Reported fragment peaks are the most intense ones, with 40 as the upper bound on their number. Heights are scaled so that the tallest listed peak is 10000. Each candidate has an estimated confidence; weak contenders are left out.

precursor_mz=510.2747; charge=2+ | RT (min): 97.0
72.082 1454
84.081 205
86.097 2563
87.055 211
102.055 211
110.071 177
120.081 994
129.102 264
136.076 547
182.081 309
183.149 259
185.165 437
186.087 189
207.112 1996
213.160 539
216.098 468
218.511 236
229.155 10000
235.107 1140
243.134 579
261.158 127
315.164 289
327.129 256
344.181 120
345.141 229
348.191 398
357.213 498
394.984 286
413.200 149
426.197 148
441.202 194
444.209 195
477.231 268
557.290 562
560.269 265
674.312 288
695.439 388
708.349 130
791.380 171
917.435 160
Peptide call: SFLETNVPL 98%
Modified residues: none
Molecular formula: C47H74N10O15
Calculated monoisotopic mass: 1018.5335 Da
Precursor mass error: +1.3 ppm
Cleavages seen: 4 of 8
Ions assigned:
72.082 → imm. V
86.097 → imm. L/I
87.055 → imm. N
102.055 → imm. E
120.081 → imm. F
207.112 → a2
216.098 → int(TN)
229.155 → y2
235.107 → b2
243.134 → int(LE)
261.158 → int(FL)
315.164 → int(TNV)
327.129 → int(ETN-18)
344.181 → int(LET)
345.141 → int(ETN)
348.191 → b3
444.209 → int(ETNV)
477.231 → b4
560.269 → b5-18
674.312 → b6-18
791.380 → b7

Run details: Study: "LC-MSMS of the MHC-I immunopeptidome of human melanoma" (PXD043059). The biological material was derived from Homo sapiens. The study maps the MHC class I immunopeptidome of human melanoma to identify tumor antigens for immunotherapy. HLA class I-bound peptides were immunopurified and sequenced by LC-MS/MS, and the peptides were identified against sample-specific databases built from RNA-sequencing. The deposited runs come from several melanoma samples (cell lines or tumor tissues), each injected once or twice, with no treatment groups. Experimental condition: extract: MHC class I immunoprecipitated peptides. The peptides were measured without protease digestion. Spectra from orbitrap.